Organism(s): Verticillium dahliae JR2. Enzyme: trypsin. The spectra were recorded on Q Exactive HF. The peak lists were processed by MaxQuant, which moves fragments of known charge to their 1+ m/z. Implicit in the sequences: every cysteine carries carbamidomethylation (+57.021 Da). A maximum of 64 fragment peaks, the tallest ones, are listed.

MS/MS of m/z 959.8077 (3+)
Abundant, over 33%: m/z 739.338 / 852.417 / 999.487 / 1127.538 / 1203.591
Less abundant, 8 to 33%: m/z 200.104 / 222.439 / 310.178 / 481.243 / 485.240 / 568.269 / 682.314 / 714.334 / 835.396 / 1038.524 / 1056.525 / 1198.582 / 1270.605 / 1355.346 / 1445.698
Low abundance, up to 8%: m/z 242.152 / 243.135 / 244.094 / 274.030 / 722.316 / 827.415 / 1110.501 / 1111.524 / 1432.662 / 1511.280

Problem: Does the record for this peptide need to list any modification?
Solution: No, none to report.

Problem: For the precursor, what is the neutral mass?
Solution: 2876.401 Da, which is the difference m/z − 1.00728 multiplied by 3.

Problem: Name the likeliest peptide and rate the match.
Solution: AGINETQLTQFLEYAAQFLGNSGNYK [near certain, 99%]

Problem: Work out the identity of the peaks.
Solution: y2 310.178, y4 481.243, y5 568.269, y6 682.314, y7 739.338, y8 852.417, y9 999.487, y10 1127.538, y11 1198.582, y13 1432.662, b3 242.152, b5 485.240, b7 714.334, b8 827.415, b10 1056.525, b11 1203.591, b13 1445.698, y7-NH3 722.316, y8-NH3 835.396, y10-NH3 1110.501, b10-H2O 1038.524, int. AQ 200.104, int. LE 243.135, int. NE 244.094

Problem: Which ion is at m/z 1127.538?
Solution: mz=1127.538; ion=y10; description=the last 10 residues (QFLGNSGNYK), charge 1+